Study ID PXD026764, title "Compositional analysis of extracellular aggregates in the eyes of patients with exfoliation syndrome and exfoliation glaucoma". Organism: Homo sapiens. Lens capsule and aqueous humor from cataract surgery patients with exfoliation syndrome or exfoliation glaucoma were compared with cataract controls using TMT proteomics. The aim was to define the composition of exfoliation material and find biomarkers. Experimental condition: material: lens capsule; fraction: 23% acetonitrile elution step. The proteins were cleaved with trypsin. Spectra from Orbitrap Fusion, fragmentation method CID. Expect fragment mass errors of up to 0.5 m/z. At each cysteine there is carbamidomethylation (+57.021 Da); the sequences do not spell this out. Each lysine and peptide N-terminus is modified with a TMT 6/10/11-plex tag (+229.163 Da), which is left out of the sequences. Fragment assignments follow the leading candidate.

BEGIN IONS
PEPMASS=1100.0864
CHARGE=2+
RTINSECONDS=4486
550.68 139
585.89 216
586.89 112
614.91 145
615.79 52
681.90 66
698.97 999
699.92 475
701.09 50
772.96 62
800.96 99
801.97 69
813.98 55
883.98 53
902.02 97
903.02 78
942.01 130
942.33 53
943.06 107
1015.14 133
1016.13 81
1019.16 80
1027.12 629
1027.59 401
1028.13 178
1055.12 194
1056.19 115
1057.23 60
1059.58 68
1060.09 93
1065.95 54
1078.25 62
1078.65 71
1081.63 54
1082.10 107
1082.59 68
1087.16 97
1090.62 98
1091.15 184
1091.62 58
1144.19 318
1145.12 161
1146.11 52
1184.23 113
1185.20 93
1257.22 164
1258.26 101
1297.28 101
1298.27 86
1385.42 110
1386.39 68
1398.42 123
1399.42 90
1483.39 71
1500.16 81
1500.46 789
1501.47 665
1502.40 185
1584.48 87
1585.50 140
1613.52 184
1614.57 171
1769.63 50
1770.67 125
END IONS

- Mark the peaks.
  - 585.89: y5
- 698.97: y6
- 813.98: y7
- 942.01: y8
- 1055.12: y9
- 1184.23: y10
- 1297.28: y11
- 1398.42: y12
- 1584.48: y13
- 614.91: b4
- 800.96: b5
- 902.02: b6
- 1015.14: b7
- 1144.19: b8
- 1257.22: b9
- 1385.42: b10
- 1500.46: b11
- 1613.52: b12
- 681.90: y6-NH3
- 883.98: b6-H2O
- 1483.39: b11-NH3
- 772.96: a5
- 1585.50: a12
- 1090.62: prec-H2O^2+
- 615.79: b4 M+1
- 699.92: y6 M+1
- 1016.13: b7 M+1
- 1056.19: y9 M+1
- 1145.12: b8 M+1
- 1185.20: y10 M+1
- 1258.26: b9 M+1
- 1298.27: y11 M+1
- 1386.39: b10 M+1
- 1399.42: y12 M+1
- 1501.47: b11 M+1
- 1614.57: b12 M+1

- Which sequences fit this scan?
  AEGQWTLEIQDLPSQVR
Reliability: 99%

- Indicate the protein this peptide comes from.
  Proprotein convertase subtilisin/kexin type 6 (PCSK6, P29122), residues 598 to 614.

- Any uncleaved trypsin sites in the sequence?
  No, none.